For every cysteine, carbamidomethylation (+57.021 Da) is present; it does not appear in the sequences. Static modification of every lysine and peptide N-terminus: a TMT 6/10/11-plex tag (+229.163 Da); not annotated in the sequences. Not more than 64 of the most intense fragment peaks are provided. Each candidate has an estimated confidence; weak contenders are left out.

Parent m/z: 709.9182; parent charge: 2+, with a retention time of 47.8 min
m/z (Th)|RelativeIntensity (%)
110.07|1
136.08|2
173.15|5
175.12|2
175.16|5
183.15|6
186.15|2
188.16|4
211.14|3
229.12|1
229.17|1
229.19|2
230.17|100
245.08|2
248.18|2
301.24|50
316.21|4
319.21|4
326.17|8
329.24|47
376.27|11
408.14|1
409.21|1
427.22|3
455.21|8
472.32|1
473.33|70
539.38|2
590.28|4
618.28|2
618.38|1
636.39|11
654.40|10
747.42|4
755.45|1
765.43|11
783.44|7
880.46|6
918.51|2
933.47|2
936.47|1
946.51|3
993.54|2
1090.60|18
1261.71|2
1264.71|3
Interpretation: VPLDEYPK
Confidence: 0.99
Could also be: nothing close
Chemical formula: C61[13C]8H109N11[15N]2O18 | Explained intensity: 89% | Cleavages seen: 7 of 7 | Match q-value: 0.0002 | Measured neutral mass: 1417.822 Da | Order not shown by the fragments: none
Labelled peaks:
- 376.27: y1
- 473.33: y2
- 636.39: y3
- 765.43: y4
- 880.46: y5
- 993.54: y6
- 1090.60: y7
- 329.24: b1
- 539.38: b3
- 654.40: b4
- 783.44: b5
- 946.51: b6
- 618.38: y3-H2O
- 747.42: y4-H2O
- 301.24: a1
- 755.45: a5
- 918.51: a6
- 183.15: PL-CO internal
- 211.14: PL internal
- 229.12: LD internal
- 245.08: DE internal
- 326.17: PLD internal
- 408.14: DEY internal
- 455.21: PLDE internal
- 618.28: PLDEY internal
- 136.08: imm(Y)
- 230.17: whole tag

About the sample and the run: Protease for the digest: trypsin.